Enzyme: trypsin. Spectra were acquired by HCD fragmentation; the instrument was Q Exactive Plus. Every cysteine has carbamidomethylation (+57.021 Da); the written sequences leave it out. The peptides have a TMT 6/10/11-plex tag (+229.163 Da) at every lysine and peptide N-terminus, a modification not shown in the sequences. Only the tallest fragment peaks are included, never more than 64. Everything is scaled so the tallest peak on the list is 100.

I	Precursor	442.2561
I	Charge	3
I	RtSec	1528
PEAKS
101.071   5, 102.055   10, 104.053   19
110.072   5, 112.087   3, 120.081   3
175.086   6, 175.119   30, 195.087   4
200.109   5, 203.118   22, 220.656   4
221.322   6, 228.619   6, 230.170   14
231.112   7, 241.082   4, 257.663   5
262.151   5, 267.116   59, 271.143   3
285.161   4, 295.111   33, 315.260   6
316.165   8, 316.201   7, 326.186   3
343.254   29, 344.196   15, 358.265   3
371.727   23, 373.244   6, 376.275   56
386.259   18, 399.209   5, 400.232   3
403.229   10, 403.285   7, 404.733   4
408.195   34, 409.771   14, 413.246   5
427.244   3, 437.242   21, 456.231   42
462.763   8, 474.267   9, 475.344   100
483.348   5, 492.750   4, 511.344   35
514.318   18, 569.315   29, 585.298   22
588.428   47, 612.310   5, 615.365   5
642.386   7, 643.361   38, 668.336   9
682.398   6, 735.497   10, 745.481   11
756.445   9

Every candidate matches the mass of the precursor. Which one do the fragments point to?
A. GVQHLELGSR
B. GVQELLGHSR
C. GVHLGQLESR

Result: B, GVQELLGHSR.

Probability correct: 99%
Matched peaks:
imm. Q	101.071
imm. E	102.055
imm. H	110.072
imm. R-NH3	112.087
y1	175.119
y3 2+	200.109
y4 2+	228.619
cleaved tag	230.170
y2	262.151
y5 2+	285.161
a2	358.265
b2	386.259
y3	399.209
y4	456.231
b3	514.318
y5	569.315
a4	615.365
b4	643.361
y6	682.398
b5	756.445